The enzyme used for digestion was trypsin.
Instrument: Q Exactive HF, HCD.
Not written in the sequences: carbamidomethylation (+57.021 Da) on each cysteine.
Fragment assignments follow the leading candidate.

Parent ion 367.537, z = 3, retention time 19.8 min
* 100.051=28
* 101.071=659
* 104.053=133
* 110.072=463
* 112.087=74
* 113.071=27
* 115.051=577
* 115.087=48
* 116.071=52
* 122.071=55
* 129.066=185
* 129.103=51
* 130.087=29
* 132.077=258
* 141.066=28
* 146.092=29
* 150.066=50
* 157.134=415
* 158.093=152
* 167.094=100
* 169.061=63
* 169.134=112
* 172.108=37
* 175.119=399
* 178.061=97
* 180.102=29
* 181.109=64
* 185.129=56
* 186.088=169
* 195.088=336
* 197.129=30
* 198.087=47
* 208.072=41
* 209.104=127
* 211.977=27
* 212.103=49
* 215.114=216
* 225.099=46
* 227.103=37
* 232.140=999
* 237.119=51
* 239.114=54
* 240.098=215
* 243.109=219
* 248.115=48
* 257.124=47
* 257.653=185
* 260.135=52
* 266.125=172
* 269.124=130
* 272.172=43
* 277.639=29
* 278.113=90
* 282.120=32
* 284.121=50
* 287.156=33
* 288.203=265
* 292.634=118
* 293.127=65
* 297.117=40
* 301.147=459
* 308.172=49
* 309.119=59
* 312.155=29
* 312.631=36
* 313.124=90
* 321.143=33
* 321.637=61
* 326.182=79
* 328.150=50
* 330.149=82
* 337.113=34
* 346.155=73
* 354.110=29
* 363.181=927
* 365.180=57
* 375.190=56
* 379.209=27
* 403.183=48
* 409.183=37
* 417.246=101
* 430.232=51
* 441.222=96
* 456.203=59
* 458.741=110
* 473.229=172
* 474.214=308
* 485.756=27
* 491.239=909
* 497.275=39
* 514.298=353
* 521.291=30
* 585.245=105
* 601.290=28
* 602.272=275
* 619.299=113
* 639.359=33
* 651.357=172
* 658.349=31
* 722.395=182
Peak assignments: 175.119 is y1, 288.203 is y2, 417.246 is y3, 514.298 is y4, 257.653 is y4(2+), 651.357 is y5, 326.182 is y5(2+), 722.395 is y6, 430.232 is y7(2+), 287.156 is y7(3+), 458.741 is y8(2+), 185.129 is b2, 379.209 is b4, 158.093 is y1-NH3, 497.275 is y4-NH3, 157.134 is a2, 266.125 is int GHA, 308.172 is int LGH, 403.183 is int GHAH, 110.072 is immonium H, 112.087 is immonium R-NH3
Leading candidate: ALGHAHPELR [99%]
Molecular formula: C48H77N17O13
Share of listed intensity explained: 25%
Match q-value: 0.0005
Precursor neutral mass: 1099.589 Da
Cleavage: one end was not made by the enzyme